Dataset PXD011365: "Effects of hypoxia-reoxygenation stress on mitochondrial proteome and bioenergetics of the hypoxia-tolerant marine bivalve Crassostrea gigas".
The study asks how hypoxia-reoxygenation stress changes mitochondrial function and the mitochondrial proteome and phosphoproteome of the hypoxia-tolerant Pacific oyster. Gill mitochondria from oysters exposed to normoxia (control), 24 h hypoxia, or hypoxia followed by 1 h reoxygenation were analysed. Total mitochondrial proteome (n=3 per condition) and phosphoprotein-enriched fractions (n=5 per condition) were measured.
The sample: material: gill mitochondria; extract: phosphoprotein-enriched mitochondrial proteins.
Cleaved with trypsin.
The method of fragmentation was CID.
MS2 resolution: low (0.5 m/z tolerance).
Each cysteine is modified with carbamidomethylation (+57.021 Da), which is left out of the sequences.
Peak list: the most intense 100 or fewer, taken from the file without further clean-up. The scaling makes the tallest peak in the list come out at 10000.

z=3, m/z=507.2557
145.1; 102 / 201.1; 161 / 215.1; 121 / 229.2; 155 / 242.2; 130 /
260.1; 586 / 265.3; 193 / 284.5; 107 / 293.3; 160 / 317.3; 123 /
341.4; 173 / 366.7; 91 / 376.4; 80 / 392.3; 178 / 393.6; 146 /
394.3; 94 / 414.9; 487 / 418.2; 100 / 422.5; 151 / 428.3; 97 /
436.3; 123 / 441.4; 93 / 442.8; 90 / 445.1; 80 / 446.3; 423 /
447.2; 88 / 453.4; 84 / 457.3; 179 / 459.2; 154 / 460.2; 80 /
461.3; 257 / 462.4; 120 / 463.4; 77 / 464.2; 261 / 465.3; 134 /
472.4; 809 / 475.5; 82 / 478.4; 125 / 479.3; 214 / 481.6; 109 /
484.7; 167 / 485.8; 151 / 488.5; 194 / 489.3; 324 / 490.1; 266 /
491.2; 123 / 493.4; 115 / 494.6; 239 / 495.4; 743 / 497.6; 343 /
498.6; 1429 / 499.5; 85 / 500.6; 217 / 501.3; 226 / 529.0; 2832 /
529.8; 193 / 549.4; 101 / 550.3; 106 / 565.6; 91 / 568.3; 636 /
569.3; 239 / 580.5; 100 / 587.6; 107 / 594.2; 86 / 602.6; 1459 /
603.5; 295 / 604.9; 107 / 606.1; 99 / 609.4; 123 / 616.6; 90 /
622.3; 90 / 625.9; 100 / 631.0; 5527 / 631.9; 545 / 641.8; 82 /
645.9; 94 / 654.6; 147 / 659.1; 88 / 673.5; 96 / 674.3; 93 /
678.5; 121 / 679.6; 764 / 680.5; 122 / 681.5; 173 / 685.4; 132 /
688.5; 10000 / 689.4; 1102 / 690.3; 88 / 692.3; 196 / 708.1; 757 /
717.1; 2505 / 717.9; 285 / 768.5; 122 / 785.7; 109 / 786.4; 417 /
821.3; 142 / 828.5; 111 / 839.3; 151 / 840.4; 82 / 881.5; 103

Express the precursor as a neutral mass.
It comes to 1518.745 Da, via (m/z − 1.00728) × 3.

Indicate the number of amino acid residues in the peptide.
14 amino acid residues.

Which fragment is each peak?
- y5, 568.3
- y7++ +FI, 414.9
- y8++ +D, 472.4
- y9++ +I, 529.0
- y10++ +F, 602.6
- y11++ +G, 631.0
- y12++ +D, 688.5
- y13++ +G, 717.1
- b3 +SGD, 260.1
- b5 +GF, 464.2
- b5-H2O, 446.3
- b5-H2O isotope, 447.2

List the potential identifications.
1. SGDGFIDFIGQVHK 0.99

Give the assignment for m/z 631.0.
The m/z 631.0 peak is y11++, meaning the last 11 residues (GFIDFIGQVHK), charge 2+.